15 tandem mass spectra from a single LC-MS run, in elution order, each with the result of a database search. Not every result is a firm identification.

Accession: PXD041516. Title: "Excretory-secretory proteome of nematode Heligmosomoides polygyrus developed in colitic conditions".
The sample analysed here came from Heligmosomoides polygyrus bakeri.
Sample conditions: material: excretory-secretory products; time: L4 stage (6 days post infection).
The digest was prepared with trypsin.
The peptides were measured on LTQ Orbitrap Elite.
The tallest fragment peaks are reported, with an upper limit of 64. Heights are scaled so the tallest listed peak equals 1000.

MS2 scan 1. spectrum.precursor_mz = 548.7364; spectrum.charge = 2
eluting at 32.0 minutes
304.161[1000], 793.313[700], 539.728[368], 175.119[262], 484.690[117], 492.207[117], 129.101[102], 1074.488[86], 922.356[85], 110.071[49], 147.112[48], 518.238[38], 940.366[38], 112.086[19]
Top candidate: KPEDWDER with a sodium ion in place of a proton (+21.982 Da) (unlocalised), probability 90%
From protein: Calreticulin (crt, Q0VJ74); Location: 211-218
What each peak is: 112.086 immonium R-NH3, 175.119 y1, 304.161 y2, 484.690 y7^2, 492.207 b4, 539.728 p-H2O^2, 793.313 b6, 922.356 b7

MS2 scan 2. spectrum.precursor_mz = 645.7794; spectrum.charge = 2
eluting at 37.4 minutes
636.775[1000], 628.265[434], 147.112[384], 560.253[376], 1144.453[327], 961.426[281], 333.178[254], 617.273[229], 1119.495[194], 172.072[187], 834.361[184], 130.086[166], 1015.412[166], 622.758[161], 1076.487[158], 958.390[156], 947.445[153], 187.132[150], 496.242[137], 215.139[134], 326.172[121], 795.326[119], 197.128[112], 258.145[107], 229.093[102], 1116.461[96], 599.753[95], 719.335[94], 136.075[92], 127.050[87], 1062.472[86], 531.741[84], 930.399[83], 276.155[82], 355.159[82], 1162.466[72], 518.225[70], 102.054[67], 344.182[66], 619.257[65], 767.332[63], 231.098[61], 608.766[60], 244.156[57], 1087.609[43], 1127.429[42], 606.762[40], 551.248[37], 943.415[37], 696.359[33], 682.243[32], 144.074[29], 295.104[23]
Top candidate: GNGTGGESIYGEK, carrying a sodium ion in place of a proton (+21.982 Da) at an undetermined site, probability 90%
What each peak is: 102.054 immonium E, 130.086 y1-NH3, 136.075 immonium Y, 147.112 y1, 172.072 b2, 229.093 b3, 258.145 y2-H2O, 276.155 y2, 333.178 y3, 496.242 y4, 531.741 y10^2, 551.248 y11-H2O^2, 560.253 y11^2, 617.273 y12^2, 636.775 p-H2O^2, 682.243 b8, 696.359 y6, 767.332 a9, 795.326 b9, 930.399 a10, 943.415 y9-H2O, 958.390 b10, 961.426 y9, 1015.412 b11, 1062.472 y10, 1116.461 a12, 1119.495 y11, 1127.429 b12-NH3, 1144.453 b12

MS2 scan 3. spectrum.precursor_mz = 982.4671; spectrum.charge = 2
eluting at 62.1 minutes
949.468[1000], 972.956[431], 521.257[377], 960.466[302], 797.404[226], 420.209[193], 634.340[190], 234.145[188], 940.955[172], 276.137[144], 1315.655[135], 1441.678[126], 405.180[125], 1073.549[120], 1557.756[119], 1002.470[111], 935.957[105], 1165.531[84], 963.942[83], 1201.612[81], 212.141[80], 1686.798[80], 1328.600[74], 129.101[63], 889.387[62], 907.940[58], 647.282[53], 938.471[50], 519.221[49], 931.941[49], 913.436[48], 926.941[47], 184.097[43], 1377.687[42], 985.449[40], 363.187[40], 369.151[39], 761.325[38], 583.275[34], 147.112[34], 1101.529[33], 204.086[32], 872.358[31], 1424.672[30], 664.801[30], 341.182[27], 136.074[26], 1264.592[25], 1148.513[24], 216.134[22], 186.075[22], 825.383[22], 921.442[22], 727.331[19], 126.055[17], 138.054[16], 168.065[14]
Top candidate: M[Oxidation]KENQNQIYYITGESK as its M+2 isotope, probability 99%
Molecular formula: C84H132N22O30S; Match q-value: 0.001; From protein: Heat shock protein 90 (HPBE_LOCUS7885, A0A183FL08); Location: 463-478
What each peak is: 129.101 y1-H2O, 136.074 immonium Y, 147.112 y1, 212.141 b2-CH4SO, 216.134 y2-H2O, 234.145 y2, 276.137 b2, 341.182 b3-CH4SO, 363.187 y3, 405.180 b3, 420.209 y4, 519.221 b4, 521.257 y5, 634.340 y6, 647.282 b5, 664.801 b10^2, 761.325 b6, 797.404 y7, 825.383 b7-CH4SO, 872.358 b7-NH3, 889.387 b7, 938.471 b8-CH4SO, 949.468 p-CH4SO^2, 960.466 y8, 972.956 p-NH3^2, 985.449 b8-NH3, 1002.470 b8, 1073.549 y9, 1101.529 b9-CH4SO, 1148.513 b9-NH3, 1165.531 b9, 1201.612 y10, 1264.592 b10-CH4SO, 1315.655 y11, 1328.600 b10, 1377.687 b11-CH4SO, 1441.678 b11, 1557.756 y13, 1686.798 y14

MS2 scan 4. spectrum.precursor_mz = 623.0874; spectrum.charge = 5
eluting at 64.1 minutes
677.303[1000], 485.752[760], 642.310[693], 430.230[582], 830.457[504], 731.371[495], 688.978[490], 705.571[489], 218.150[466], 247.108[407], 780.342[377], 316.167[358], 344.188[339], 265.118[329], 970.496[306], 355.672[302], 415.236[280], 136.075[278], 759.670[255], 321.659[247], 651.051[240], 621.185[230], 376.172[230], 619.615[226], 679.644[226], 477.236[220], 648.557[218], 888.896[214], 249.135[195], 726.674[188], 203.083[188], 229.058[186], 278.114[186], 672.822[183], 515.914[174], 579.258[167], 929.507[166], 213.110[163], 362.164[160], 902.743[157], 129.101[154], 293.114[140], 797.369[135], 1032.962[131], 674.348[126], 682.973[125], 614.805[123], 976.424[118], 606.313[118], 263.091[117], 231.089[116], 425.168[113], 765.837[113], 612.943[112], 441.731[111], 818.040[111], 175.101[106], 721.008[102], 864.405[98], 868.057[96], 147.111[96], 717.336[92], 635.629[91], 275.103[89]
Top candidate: EYIDDAEDKKPEDW[Oxidation]DKPEHIPDPDAK, probability 15% / EYIDDAEDKKPEDWDKP[Oxidation]EHIPDPDAK, probability 10% / EYIDDAEDKKP[Oxidation]EDWDKPEHIPDPDAK, probability 10%
The doubt is over which residue is modified.
What each peak is for the leading candidate: 129.101 y1-H2O, 136.075 immonium Y, 147.111 y1, 218.150 y2, 265.118 a2, 275.103 b2-H2O, 293.114 b2, 321.659 y6^2, 425.168 internal PDPD, 430.230 y4, 635.629 y16^3, 642.310 y6, 672.822 y12-NH3^2, 765.837 b13-H2O^2, 864.405 y22^3, 902.743 y23^3

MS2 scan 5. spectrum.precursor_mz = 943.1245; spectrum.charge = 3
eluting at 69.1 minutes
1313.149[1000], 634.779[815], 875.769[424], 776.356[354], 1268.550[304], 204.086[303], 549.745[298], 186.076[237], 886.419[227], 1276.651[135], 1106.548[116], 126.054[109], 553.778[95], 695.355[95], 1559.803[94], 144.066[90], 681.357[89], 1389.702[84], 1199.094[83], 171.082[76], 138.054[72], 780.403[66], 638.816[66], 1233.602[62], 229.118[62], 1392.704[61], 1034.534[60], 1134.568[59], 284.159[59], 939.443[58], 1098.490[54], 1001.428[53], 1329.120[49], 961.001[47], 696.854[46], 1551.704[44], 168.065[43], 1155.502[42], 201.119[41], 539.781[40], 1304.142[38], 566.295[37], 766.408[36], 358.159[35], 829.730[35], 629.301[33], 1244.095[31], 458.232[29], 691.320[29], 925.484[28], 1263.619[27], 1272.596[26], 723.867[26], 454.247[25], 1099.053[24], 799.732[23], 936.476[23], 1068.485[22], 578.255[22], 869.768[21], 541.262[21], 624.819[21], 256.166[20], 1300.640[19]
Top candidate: no reliable match

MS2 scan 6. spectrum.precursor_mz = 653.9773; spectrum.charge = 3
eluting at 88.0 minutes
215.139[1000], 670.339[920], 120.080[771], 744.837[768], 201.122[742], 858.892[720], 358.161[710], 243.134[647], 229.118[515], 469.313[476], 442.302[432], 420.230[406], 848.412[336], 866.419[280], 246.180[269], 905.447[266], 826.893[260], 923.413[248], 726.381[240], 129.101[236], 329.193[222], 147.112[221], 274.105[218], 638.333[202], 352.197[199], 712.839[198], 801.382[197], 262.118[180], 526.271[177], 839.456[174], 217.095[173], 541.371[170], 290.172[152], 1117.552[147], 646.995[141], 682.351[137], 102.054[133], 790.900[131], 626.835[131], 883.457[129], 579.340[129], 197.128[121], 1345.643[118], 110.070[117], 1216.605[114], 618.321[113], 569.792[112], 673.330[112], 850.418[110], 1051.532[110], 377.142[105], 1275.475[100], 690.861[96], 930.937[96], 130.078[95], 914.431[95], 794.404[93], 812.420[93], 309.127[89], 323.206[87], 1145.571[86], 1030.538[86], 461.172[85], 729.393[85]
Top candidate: LEDIC[Methylthio]PSTHNM[Oxidation]DVPVVK as its M+1 isotope, probability 75% / LEDIC[Methylthio]P[Oxidation]STHNMDVPVVK as its M+1 isotope, probability 10%
The doubt is over which residue is modified.
From protein: Eukaryotic translation initiation factor 5A (HPBE_LOCUS11751, A0A183FUA7); Location: 73-89
What each peak is for the leading candidate: 102.054 immonium E, 110.070 immonium H, 129.101 y1-H2O, 147.112 y1, 197.128 internal VP, 201.122 internal DI-CO, 215.139 a2, 229.118 internal DI, 243.134 b2, 246.180 y2, 358.161 b3, 442.302 y4, 541.371 y5, 670.339 y12^2, 712.839 y13-CH4SO^2, 744.837 y13^2, 801.382 y14^2, 826.893 y15-CH4SO^2, 858.892 y15^2, 923.413 y16^2

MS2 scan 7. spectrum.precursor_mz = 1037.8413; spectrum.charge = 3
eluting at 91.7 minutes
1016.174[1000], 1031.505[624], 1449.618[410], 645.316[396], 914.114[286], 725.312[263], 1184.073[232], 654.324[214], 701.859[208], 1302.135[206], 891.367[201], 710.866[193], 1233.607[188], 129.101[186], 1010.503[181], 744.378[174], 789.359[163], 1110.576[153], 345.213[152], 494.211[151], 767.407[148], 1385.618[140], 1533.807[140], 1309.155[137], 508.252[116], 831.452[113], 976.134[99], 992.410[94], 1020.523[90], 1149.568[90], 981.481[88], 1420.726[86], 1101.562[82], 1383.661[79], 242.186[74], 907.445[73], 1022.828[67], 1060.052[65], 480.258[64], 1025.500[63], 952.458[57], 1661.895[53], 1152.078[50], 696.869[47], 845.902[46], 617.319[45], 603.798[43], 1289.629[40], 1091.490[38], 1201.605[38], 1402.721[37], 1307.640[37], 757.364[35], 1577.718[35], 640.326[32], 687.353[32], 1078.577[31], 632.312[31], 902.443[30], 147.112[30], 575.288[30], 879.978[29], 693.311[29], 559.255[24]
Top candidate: ALADHHVYLEGTLLKPNM[Oxidation]VTPGQDC[Methylthio]PTK as its M+1 isotope, probability 95%
Molecular formula: C135H216N36O42S3; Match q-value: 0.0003; From protein: Fructose-bisphosphate aldolase (HPBE_LOCUS19354, A0A3P8F538); Location: 194-221
What each peak is: 129.101 y1-H2O, 147.112 y1, 242.186 internal LK, 345.213 y3, 480.258 a5, 494.211 y4, 508.252 b5, 559.255 internal PNM[Oxidation]VT, 575.288 b10^2, 603.798 b11^2, 617.319 a6, 645.316 b6, 654.324 b12^2, 693.311 y13-CH4SO^2, 701.859 b13-H2O^2, 710.866 b13^2, 725.312 y13^2, 744.378 b7, 757.364 y14-CH4SO^2, 767.407 b14^2, 789.359 y14^2, 831.452 b15^2, 845.902 y15^2, 879.978 b16^2, 891.367 y8, 902.443 y16^2, 907.445 b8, 952.458 y25^3, 976.134 y26^3, 981.481 y18^2, 992.410 y9, 1016.174 p-CH4SO^3, 1020.523 b9, 1031.505 p-H2O^3, 1060.052 b19^2, 1091.490 y10, 1101.562 b20-H2O^2, 1110.576 b20^2, 1149.568 b10, 1152.078 y21-CH4SO^2, 1184.073 y21^2, 1201.605 y22-CH4SO^2, 1233.607 y22^2, 1289.629 b12-H2O, 1302.135 y23^2, 1307.640 b12, 1309.155 b24^2, 1383.661 b25^2, 1385.618 y13-CH4SO, 1402.721 b13-H2O, 1420.726 b13, 1449.618 y13, 1533.807 b14, 1577.718 y14, 1661.895 b15

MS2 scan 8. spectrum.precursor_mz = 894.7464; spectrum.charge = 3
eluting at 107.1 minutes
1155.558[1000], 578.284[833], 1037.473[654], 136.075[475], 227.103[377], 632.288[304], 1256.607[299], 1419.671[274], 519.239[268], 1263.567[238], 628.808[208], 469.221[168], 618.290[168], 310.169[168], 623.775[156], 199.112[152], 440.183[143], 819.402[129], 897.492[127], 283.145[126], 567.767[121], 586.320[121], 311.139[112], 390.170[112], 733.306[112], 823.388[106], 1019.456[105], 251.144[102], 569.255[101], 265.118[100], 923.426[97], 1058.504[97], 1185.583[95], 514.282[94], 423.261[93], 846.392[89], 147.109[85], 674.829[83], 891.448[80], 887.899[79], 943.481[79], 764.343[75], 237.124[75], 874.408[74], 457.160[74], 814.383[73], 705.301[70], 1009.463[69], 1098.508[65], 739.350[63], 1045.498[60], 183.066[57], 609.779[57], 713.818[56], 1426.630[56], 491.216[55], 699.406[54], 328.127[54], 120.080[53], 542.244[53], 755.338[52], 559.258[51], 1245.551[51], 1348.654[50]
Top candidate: W[Dioxidation]IHPEIDNPEYTPDDELYLYK, probability 80%
What each peak is: 136.075 immonium Y, 227.103 internal PE, 237.124 internal YT-CO, 265.118 internal YT, 423.261 y3, 457.160 internal PDDE, 469.221 b3, 491.216 internal PEYT, 519.239 b8^2, 559.258 b9-NH3^2, 567.767 b9^2, 569.255 internal PEIDN, 578.284 y9^2, 586.320 y4, 623.775 b10-NH3^2, 628.808 y10^2, 632.288 b10^2, 699.406 y5, 705.301 b11-NH3^2, 713.818 b11^2, 733.306 internal PDDELY, 755.338 b12-H2O^2, 764.343 b12^2, 814.383 y13-H2O^2, 823.388 y13^2, 923.426 b7, 943.481 y7, 1019.456 b8-H2O, 1037.473 b8, 1058.504 y8, 1098.508 y18-H2O^2, 1155.558 y9, 1245.551 b10-H2O, 1256.607 y10, 1263.567 b10, 1419.671 y11, 1426.630 b11

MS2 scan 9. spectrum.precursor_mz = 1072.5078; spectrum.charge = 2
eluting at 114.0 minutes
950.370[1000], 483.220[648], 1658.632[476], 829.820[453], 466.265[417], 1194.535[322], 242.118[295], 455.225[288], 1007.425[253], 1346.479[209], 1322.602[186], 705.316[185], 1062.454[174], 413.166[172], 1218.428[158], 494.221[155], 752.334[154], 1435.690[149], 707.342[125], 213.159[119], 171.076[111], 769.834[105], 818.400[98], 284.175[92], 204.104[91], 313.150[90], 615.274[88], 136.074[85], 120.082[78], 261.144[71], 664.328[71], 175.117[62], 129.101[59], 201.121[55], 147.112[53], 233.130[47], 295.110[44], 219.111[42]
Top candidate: VIAEFM[Oxidation]IQGGDFINGDGTGGK as its M+2 isotope, probability 90%
Molecular formula: C93H144N24O32S; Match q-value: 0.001; From protein: Peptidyl-prolyl cis-trans isomerase (HPBE_LOCUS4776, A0A183FEH2); Location: 83-103
What each peak is: 120.082 immonium F, 129.101 y1-H2O, 147.112 y1, 213.159 b2, 705.316 y8, 707.342 b6, 818.400 y9, 1194.535 y13, 1322.602 y14, 1435.690 y15

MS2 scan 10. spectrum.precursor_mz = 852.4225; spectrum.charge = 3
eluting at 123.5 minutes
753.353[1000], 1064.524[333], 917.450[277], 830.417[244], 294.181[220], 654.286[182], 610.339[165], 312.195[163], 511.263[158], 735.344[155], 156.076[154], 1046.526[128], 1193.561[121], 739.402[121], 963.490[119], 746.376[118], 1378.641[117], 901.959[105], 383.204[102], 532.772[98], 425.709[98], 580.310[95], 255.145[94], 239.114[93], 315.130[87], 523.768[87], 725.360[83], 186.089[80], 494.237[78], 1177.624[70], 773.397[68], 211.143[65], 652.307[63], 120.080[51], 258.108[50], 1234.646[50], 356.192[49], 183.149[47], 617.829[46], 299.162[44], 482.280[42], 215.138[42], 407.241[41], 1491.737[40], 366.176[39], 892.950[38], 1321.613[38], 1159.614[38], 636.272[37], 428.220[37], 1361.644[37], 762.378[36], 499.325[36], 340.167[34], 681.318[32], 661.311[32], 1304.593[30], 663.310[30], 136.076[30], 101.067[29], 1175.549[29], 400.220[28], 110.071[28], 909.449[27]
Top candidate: THTQDAVPLTLGQEFSGYVQQVH, probability 99%
Molecular formula: C113H171N31O37; Precursor error: +0.2 ppm; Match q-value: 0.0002; From protein: fumarate hydratase (HPBE_LOCUS767, A0A183F3M4); Location: 204-226; Peptide ends: one end was not made by the enzyme
What each peak is: 110.071 immonium H, 120.080 immonium F, 136.076 immonium Y, 156.076 y1, 183.149 internal PL-CO, 186.089 internal GQ, 211.143 internal PL, 215.138 internal LT, 239.114 b2, 255.145 y2, 258.108 internal QE, 294.181 internal PLT-H2O, 312.195 internal PLT, 315.130 internal QDA, 356.192 internal VQQ, 366.176 y3-NH3, 383.204 y3, 400.220 internal TLGQ, 425.709 b8^2, 494.237 y4-NH3, 511.263 y4, 523.768 b10-H2O^2, 532.772 b10^2, 580.310 b11-H2O^2, 617.829 b12^2, 636.272 b6-H2O, 652.307 y11-H2O^2, 654.286 b6, 661.311 y11^2, 681.318 y12-NH3^2, 725.360 a7, 735.344 b7-H2O, 746.376 b14^2, 753.353 b7, 773.397 y6, 830.417 y7, 892.950 y16-H2O^2, 901.959 y16^2, 917.450 y8, 963.490 b9, 1046.526 b10-H2O, 1159.614 b11-H2O, 1175.549 y10-H2O, 1177.624 b11, 1193.561 y10, 1234.646 b12, 1304.593 y11-NH3, 1321.613 y11, 1378.641 y12, 1491.737 b14

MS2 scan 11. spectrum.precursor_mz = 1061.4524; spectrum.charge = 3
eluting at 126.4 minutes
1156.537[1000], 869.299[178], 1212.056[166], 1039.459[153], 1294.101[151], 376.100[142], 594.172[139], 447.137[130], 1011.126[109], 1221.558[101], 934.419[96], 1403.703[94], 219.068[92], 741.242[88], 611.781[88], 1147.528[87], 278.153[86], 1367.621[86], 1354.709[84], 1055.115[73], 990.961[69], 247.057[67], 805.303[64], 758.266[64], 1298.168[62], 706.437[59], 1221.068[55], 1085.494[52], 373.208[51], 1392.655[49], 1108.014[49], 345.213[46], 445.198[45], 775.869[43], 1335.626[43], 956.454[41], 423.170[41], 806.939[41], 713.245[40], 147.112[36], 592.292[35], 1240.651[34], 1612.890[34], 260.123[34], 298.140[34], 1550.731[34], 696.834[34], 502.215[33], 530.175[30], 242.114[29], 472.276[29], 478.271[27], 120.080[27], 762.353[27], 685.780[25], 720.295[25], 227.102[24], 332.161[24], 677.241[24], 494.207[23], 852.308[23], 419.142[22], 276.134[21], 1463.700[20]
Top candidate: C[Methylthio]PEAM[Oxidation]FQPSFLGMESAGIHENSYNSIMK as its M+2 isotope, probability 90%
Molecular formula: C136H206N34O44S5; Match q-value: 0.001
What each peak is: 120.080 immonium F, 147.112 y1, 227.102 internal PE, 247.057 b2, 276.134 internal FQ, 278.153 y2, 298.140 internal PEA, 332.161 internal PSF, 376.100 b3, 419.142 a4, 423.170 internal M[Oxidation]FQ, 447.137 b4, 478.271 y4, 494.207 internal AM[Oxidation]FQ, 530.175 b5-CH4SO, 594.172 b5, 611.781 y10^2, 677.241 b6-CH4SO, 696.834 y12^2, 713.245 a6, 741.242 b6, 775.869 y14^2, 805.303 b7-CH4SO, 869.299 b7, 934.419 y17^2, 956.454 y8, 990.961 y18^2, 1011.126 y27^3, 1039.459 p-CH4SO^3, 1055.115 p-NH3^3, 1085.494 y9, 1108.014 y20^2, 1147.528 y21-H2O^2, 1156.537 y21^2, 1212.056 y22-NH3^2, 1294.101 y23^2, 1335.626 y11, 1367.621 y24^2, 1392.655 y12, 1463.700 y13, 1550.731 y14

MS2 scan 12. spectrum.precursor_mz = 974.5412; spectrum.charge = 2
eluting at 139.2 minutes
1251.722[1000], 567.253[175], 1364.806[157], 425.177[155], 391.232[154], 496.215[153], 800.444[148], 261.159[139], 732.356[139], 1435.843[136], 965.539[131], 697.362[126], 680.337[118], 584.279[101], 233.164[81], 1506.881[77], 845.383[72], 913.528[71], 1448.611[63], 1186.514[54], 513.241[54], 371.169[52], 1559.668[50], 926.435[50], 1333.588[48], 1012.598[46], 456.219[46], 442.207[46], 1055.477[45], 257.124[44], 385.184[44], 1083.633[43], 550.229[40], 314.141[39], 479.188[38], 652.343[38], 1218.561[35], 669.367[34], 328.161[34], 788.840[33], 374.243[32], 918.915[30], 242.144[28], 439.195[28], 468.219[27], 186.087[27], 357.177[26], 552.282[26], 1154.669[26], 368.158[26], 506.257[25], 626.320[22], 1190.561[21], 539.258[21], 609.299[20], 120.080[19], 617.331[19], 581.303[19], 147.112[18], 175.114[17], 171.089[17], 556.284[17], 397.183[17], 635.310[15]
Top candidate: QGANAAALPAAVLPLGNMIR, probability 99%
Molecular formula: C85H146N26O24S; Precursor error: -2.3 ppm; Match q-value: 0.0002; From protein: Venom allergen/ancylostoma secreted protein-like 1 isoform 3 (G4XWW5); Location: 146-165; Peptide ends: one end was not made by the enzyme
What each peak is: 186.087 b2, 257.124 b3, 328.161 internal ANAA, 371.169 b4, 425.177 b5-NH3, 442.207 b5, 496.215 b6-NH3, 513.241 b6, 556.284 a7, 567.253 b7-NH3, 584.279 b7, 669.367 a8, 680.337 b8-NH3, 697.362 b8, 800.444 y7, 913.528 y8, 965.539 p-H2O^2, 1012.598 y9, 1083.633 y10, 1154.669 y11, 1251.722 y12, 1364.806 y13, 1435.843 y14, 1506.881 y15

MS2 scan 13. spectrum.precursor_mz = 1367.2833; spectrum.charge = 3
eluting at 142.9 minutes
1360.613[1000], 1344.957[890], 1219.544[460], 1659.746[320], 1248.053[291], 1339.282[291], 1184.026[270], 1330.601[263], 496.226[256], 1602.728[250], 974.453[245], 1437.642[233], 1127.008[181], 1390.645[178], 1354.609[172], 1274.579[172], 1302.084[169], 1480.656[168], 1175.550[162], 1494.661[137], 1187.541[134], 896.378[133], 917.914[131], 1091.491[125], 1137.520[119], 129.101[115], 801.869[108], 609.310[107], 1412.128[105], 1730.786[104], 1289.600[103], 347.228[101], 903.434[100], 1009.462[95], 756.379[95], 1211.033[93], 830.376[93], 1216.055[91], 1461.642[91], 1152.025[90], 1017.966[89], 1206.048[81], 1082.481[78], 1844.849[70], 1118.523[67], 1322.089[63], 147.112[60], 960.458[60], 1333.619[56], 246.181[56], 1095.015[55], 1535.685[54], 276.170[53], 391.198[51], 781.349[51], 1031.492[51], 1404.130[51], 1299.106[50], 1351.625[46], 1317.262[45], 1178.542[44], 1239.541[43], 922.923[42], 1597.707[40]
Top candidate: FKDENFDLQHYGPGWLSM[Oxidation]ANAGPDTNGSQFFIC[Methylthio]TVK as its M+3 isotope, probability 99%
Molecular formula: C183H262N46O56S3; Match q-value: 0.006; From protein: Peptidyl-prolyl cis-trans isomerase (HPBE_LOCUS18682, A0A183G9Q2); Location: 127-162
What each peak is: 129.101 y1-H2O, 147.112 y1, 246.181 y2, 276.170 b2, 347.228 y3, 391.198 b3, 496.226 y4, 609.310 y5, 756.379 y6, 781.349 b6, 801.869 y14^2, 830.376 y15^2, 896.378 b7, 917.914 b15^2, 922.923 y17^2, 974.453 b16^2, 1009.462 b8, 1017.966 b17^2, 1082.481 b18-H2O^2, 1091.491 b18^2, 1127.008 b19^2, 1137.520 b9, 1175.550 y10, 1184.026 b20^2, 1211.033 b21-NH3^2, 1216.055 y22-H2O^2, 1219.544 b21^2, 1239.541 b22-NH3^2, 1248.053 b22^2, 1274.579 b10, 1289.600 y11, 1302.084 y24^2, 1317.262 y35^3, 1322.089 y25-NH3^2, 1330.601 y25^2, 1360.613 p-NH3^3, 1390.645 y12, 1412.128 y26^2, 1437.642 b11, 1461.642 b26^2, 1480.656 y27^2, 1494.661 b12, 1535.685 y28-H2O^2, 1597.707 b29^2, 1602.728 y14, 1659.746 y15, 1730.786 y16

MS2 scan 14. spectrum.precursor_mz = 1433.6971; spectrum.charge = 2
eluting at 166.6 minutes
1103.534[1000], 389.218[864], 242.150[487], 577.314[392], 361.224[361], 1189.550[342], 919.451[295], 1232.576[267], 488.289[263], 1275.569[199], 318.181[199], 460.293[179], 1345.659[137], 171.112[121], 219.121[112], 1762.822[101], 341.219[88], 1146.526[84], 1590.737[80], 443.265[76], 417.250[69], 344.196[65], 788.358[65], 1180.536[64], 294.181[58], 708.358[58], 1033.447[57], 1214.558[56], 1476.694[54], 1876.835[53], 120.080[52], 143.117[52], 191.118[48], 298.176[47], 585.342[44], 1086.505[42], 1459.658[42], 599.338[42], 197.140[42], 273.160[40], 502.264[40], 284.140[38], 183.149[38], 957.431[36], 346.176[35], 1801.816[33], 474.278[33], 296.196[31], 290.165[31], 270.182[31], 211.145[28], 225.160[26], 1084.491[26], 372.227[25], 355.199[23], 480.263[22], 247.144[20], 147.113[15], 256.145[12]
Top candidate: AVAFVPISGFNGDNMLEPSPNMPWFK as its M+1 isotope, probability 99%
Molecular formula: C133H193N31O36S2; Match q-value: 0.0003; From protein: Elongation factor 1-alpha (HPBE_LOCUS22187, A0A183GHW9); Location: 139-164
What each peak is: 120.080 immonium F, 143.117 a2, 147.113 y1, 171.112 b2, 183.149 internal PI-CO, 211.145 internal PI, 242.150 b3, 247.144 internal FV, 256.145 internal PW-CO, 284.140 internal PW, 294.181 y2, 298.176 internal PIS, 318.181 internal VAF, 344.196 internal FVP, 355.199 internal PISG, 361.224 a4, 389.218 b4, 417.250 internal VAFV, 460.293 a5, 480.263 y3, 488.289 b5, 502.264 internal PISGF, 577.314 y4, 585.342 b6, 708.358 y5, 919.451 y7, 1084.491 y19^2, 1086.505 y9-NH3, 1103.534 y9, 1180.536 y21-H2O^2, 1189.550 y21^2, 1214.558 y10-H2O, 1232.576 y10, 1345.659 y11, 1459.658 y12-NH3, 1476.694 y12, 1590.737 y13, 1876.835 y16

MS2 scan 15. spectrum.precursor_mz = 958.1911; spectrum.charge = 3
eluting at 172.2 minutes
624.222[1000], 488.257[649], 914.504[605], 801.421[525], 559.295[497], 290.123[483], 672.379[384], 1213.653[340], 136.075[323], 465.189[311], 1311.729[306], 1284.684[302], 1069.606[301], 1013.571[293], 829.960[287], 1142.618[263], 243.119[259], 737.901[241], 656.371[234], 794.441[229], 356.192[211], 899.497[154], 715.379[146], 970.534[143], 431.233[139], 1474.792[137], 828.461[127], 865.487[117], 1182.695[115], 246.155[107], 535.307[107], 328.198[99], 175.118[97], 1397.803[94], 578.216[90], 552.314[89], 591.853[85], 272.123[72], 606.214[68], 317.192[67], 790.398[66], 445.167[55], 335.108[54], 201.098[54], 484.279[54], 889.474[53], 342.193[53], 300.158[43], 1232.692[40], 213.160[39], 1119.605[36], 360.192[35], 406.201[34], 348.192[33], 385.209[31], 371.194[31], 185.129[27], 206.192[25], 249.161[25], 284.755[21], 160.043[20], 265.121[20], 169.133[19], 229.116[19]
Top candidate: IGGGAPVYLAAVLEYLAAEVLELAGNAAR as its M+1 isotope, probability 99%
Molecular formula: C131H211N33O39; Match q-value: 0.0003
What each peak is: 136.075 immonium Y, 175.118 y1, 185.129 internal LA, 213.160 internal VL, 229.116 internal EV, 246.155 y2, 272.123 internal AAE, 317.192 y3, 328.198 a5, 348.192 internal YLA, 356.192 b5, 360.192 internal PVY, 371.194 internal AAEV, 385.209 internal LAAE, 431.233 y4, 488.257 y5, 552.314 b7, 559.295 y6, 672.379 y7, 715.379 b8, 801.421 y8, 828.461 b9, 899.497 b10, 914.504 y9, 970.534 b11, 1013.571 y10, 1069.606 b12, 1142.618 y11, 1182.695 b13, 1213.653 y12, 1284.684 y13, 1311.729 b14, 1474.792 b15